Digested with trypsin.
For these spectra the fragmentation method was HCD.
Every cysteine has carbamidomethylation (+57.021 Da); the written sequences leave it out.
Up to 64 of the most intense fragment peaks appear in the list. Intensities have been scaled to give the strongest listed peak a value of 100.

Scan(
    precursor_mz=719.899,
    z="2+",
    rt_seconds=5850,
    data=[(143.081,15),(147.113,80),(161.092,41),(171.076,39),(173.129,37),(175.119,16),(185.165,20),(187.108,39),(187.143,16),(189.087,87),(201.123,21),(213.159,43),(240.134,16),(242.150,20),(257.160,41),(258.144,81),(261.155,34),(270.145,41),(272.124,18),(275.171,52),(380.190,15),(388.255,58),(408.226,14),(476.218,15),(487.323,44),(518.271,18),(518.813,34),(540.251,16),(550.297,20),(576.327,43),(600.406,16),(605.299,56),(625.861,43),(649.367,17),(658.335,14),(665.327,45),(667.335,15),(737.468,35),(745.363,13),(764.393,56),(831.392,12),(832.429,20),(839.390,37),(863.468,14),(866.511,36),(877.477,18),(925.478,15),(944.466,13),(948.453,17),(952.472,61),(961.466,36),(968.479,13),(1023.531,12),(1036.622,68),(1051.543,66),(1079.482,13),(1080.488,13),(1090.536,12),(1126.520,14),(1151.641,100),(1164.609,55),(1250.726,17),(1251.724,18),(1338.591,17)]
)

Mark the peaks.
y1 = 147.113, a2 = 161.092, b2-H2O = 171.076, internal TV-CO = 173.129, internal LV-CO = 185.165, b2 = 189.087, internal TV = 201.123, internal LV = 213.159, internal IQ = 242.150, y2-H2O = 257.160, y2-NH3 = 258.144, b3-H2O = 270.145, internal VDG = 272.124, y2 = 275.171, y3 = 388.255, y4 = 487.323, y9^2 = 518.813, y10^2 = 576.327, y5 = 600.406, y11^2 = 625.861, y6 = 737.468, b8 = 839.390, y7 = 866.511, b9 = 952.472, y9 = 1036.622, b10 = 1051.543, y10 = 1151.641, y11 = 1250.726, y11 M+1 = 1251.724

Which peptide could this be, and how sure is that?
STVDGLEHLVIQK [99%]

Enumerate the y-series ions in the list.
y1, y2, y3, y4, y5, y6, y7, y9, y10 and y11.